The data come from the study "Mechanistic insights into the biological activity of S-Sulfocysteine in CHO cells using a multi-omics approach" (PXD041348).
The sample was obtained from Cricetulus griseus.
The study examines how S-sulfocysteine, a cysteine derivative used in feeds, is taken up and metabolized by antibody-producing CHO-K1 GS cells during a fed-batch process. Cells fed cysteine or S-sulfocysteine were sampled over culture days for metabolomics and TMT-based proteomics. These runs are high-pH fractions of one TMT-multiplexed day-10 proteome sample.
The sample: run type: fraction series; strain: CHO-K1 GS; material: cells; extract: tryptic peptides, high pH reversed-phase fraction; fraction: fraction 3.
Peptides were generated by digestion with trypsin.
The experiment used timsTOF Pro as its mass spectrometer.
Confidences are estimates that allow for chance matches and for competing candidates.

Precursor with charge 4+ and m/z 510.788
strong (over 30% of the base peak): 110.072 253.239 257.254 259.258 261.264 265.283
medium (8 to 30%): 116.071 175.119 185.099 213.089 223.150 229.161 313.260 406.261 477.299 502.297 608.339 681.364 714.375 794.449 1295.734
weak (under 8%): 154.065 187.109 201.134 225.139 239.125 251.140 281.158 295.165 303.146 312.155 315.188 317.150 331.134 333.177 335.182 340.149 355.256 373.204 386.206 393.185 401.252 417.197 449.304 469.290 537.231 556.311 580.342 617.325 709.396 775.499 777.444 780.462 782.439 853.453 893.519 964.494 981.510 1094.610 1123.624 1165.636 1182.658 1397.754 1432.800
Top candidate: (+304.21)-TAMHLALQRPDVVER
Assignment confidence: 99%
Lower-ranked matches: none in contention
Molecular formula: C82[13C]7H151N25[15N]2O25S
Bond coverage: 10 of 14
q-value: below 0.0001
Annotated peaks:
- Imm-H, 110.072
- y1, 175.119
- int. PD, 213.089
- int. PDV, 312.155
- b4++, 373.204
- y3-NH3, 386.206
- b1, 406.261
- a2, 449.304
- int. ALQR, 469.290
- b2, 477.299
- y4, 502.297
- y9++, 556.311
- a3, 580.342
- b3, 608.339
- y5, 617.325
- y6, 714.375
- y7-NH3, 853.453
- y8-NH3, 981.510
- y10-NH3, 1165.636
- y10, 1182.658
- y11, 1295.734
- y12, 1432.800